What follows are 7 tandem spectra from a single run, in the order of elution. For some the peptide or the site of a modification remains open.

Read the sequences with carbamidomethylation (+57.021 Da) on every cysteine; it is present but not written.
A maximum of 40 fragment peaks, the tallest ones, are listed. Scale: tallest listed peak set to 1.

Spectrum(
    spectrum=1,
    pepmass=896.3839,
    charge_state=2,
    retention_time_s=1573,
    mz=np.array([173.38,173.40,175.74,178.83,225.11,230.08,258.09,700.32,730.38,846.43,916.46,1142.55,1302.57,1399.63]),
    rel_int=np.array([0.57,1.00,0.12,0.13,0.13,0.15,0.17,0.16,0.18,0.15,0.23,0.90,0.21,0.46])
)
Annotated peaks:
730.38	y7
916.46	y9
1142.55	y11
1302.57	y12
1399.63	y13
700.32	y13^2
230.08	b2
258.09	PC internal
Candidate peptides:
1) DNYPCPEADGSSPQVR - 90%
PTMs: only the fixed ones | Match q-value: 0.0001

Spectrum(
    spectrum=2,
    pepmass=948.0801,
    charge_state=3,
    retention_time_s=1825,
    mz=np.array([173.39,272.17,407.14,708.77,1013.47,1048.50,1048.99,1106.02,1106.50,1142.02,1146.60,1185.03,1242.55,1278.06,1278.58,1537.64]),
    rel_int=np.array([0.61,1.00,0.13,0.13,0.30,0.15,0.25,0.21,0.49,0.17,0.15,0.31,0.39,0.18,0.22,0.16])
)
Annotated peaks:
272.17	y2
1048.50	y20^2
1106.02	y21^2
1242.55	y24^2
1278.06	y25^2
1185.03	b24^2
1048.99	y20^2+i
Candidate peptides:
1) GTEADSADASEGYALSGESDLRGESDPR - 60%
2) something else - 40%

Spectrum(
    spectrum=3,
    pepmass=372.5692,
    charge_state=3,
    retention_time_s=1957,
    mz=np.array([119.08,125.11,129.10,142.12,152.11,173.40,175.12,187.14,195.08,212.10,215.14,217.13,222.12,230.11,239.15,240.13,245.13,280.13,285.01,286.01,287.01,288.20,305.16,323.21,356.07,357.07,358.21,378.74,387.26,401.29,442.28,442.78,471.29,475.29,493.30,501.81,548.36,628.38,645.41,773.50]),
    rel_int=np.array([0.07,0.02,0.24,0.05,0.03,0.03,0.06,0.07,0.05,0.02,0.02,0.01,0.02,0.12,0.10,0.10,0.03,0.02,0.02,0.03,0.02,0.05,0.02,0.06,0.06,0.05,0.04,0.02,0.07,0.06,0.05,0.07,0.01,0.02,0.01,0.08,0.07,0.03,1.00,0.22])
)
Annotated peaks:
175.12	y1
288.20	y2
401.29	y3
548.36	y4
645.41	y5
323.21	y5^2
773.50	y6
387.26	y6^2
501.81	y8^2
215.14	b2
471.29	b4
358.21	b6^2
628.38	y5-NH3
378.74	y6-NH3^2
442.78	y7-NH3^2
493.30	y8-NH3^2
187.14	a2
212.10	TQ-H2O internal
217.13	PF-CO internal
230.11	TQ internal
245.13	PF internal
Candidate peptides:
1) LTQKPFLLR - 99%
PTMs: none | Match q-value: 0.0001

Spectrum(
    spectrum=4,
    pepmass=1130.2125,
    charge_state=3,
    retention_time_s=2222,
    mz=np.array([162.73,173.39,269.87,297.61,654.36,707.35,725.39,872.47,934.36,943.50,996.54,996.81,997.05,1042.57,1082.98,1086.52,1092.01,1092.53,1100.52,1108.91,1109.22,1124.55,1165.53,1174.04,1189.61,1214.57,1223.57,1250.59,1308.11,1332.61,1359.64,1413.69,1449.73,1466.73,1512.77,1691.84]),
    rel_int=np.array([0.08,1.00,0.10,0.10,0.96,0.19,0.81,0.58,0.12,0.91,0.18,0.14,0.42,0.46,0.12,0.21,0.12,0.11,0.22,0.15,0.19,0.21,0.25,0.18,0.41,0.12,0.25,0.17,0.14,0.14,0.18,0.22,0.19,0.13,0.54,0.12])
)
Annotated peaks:
654.36	y6
725.39	y7
872.47	y8
943.50	y9
1042.57	y10
1189.61	y11
1308.11	y24^2
1413.69	b14
707.35	b14^2
1512.77	b15
1100.52	b21^2
1174.04	b22^2
1223.57	b23^2
1332.61	b25^2
1092.01	b21-NH3^2
1165.53	b22-NH3^2
1214.57	b23-H2O^2
1250.59	b24-NH3^2
1359.64	b26-NH3^2
1124.55	precursor-NH3^3
Candidate peptides:
1) TGTAQTTLTSHSNIVGQSDNWM[Oxidation]VAFAPAQNPK - 90%
PTMs: oxidation on M22 | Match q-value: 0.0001

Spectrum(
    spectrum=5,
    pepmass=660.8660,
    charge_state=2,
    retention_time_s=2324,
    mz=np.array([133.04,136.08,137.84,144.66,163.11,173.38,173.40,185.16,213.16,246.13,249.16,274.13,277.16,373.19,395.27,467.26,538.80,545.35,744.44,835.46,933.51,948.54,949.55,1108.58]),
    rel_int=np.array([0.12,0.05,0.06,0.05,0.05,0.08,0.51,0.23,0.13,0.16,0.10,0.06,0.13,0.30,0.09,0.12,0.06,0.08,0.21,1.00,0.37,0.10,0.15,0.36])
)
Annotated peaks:
835.46	y7
948.54	y8
1108.58	y9
213.16	b2
373.19	b3
185.16	a2
133.04	Imm-C(cam)
136.08	Imm-Y
Candidate peptides:
1) LVCIPYSIEVK - 90%
PTMs: only the fixed ones | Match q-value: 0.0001

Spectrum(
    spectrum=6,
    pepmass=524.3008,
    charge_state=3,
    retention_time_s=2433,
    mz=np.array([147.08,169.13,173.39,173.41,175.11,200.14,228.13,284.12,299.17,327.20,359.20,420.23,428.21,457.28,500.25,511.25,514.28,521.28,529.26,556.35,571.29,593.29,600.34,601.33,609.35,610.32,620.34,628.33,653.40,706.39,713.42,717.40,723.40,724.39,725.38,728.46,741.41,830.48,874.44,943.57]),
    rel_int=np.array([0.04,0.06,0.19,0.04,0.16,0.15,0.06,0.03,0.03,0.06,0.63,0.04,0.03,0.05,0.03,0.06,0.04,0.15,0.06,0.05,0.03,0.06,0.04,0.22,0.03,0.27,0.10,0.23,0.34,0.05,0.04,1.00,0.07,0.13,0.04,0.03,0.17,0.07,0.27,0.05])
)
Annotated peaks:
521.28	y5
620.34	y6
717.40	y7
359.20	y7^2
830.48	y8
943.57	y9
228.13	b2
299.17	b3
428.21	b4
529.26	b5
628.33	b6
741.41	b7
457.28	y5-CH4SO
556.35	y6-CH4SO
653.40	y7-CH4SO
327.20	y7-CH4SO^2
511.25	b5-H2O
610.32	b6-H2O
723.40	b7-H2O
724.39	b7-NH3
200.14	a2
600.34	a6
713.42	a7
500.25	PVGM[Oxidation]V internal
571.29	PVGM[Oxidation]VA internal
Candidate peptides:
1) NIAETVLIPVGM[Oxidation]VAK - 99%
PTMs: oxidation on M12 | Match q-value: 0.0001

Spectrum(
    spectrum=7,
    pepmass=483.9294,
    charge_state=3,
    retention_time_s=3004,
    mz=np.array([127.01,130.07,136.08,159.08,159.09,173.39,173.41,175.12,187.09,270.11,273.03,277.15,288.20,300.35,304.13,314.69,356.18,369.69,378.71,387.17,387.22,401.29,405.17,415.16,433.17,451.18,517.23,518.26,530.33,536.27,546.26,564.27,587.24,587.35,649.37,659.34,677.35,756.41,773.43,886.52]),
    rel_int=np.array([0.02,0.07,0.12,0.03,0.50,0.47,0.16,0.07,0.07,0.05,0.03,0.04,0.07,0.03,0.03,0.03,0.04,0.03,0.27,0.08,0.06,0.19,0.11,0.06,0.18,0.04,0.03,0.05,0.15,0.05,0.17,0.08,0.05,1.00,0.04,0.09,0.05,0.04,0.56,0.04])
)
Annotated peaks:
175.12	y1
288.20	y2
401.29	y3
530.33	y4
587.35	y5
773.43	y6
387.22	y6^2
886.52	y7
451.18	b4
564.27	b5
677.35	b6
378.71	y6-NH3^2
270.11	b3-H2O
433.17	b4-H2O
546.26	b5-H2O
659.34	b6-H2O
159.08	a2
536.27	a5
277.15	YL internal
136.08	Imm-Y
159.09	Imm-W
Candidate peptides:
1) EGTYLLWGELLR - 99%
PTMs: none | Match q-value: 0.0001

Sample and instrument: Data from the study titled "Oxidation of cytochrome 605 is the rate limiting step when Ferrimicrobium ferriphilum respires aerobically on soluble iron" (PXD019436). Sample species: Ferrimicrobium acidiphilum DSM 19497. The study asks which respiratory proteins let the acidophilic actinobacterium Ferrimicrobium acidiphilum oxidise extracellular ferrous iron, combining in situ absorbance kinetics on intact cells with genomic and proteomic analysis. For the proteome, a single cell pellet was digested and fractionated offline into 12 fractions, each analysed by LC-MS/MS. Sample details: run type: fraction series; strain: DSM 19497; material: cells; fraction: basic reverse phase fraction 02. Protein cleavage by trypsin. Mass spectrometer: Orbitrap Fusion. Fragmentation method: HCD.